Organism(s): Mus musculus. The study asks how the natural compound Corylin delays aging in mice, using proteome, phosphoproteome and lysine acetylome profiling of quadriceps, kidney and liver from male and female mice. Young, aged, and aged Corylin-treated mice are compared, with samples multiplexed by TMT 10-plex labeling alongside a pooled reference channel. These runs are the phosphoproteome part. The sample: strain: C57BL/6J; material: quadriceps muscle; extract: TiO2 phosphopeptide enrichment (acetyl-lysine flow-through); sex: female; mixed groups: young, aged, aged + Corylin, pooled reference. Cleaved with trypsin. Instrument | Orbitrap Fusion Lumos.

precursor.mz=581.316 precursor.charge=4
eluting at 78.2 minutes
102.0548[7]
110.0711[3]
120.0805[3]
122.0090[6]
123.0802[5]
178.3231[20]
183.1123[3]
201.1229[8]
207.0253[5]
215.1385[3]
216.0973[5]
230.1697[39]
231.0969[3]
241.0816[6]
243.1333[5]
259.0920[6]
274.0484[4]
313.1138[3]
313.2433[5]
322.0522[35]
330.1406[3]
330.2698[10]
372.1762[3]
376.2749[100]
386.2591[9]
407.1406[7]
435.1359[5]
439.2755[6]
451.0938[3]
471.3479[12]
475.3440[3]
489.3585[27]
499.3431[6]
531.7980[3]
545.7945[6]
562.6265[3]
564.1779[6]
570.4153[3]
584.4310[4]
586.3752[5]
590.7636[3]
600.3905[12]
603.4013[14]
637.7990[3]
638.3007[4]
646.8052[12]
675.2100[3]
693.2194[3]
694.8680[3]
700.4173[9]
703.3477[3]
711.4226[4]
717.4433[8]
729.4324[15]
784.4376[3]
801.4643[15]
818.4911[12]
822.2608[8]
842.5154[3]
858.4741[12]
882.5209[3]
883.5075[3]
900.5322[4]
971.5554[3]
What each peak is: {"102.05": "E immonium", "122.01": "a1", "183.11": "VT-H2O internal", "201.12": "VT internal", "207.03": "b2", "215.14": "LE-CO internal", "216.10": "TN internal", "230.17": "cleaved tag", "231.10": "EE-CO internal", "241.08": "EE-H2O internal", "243.13": "LE internal", "259.09": "EE internal", "322.05": "b3", "330.14": "TNN internal", "372.18": "LEE internal", "376.27": "y1", "407.14": "a4", "435.14": "b4", "471.35": "y2-H2O", "489.36": "y2", "564.18": "b5", "570.42": "K(tmt)IV internal", "584.43": "LK(tmt)I internal", "586.38": "y3-NH3", "600.39": "ELK(tmt) internal", "603.40": "y3", "637.80": "b9-H2O²⁺", "638.30": "b9-H2O²⁺ iso1", "646.81": "b9²⁺", "675.21": "b6-H2O", "693.22": "b6", "700.42": "y4-NH3", "703.35": "b10²⁺", "717.44": "y4", "729.43": "EELK(tmt) internal", "801.46": "y5-NH3", "818.49": "y5", "822.26": "b7", "900.53": "y6-NH3"}
Candidates:
#1 C(mmts)GDLEEELK(tmt)IVTNNLK(tmt), probability 0.99
PTMs: methylthio (MMTS) blocking on C1, a TMT 6/10/11-plex tag on K9 and a TMT 6/10/11-plex tag on K16 | Formula: C94[13C]8H174N22[15N]2O32S2 | Intensity explained: 77% | Backbone bonds with an ion: 13 of 15 | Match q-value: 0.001 | From protein: Tropomyosin beta chain (Tpm2, P58774) | Position in protein: 190-205 | Protein's organism: Mus musculus | Neutral mass: 2321.235 Da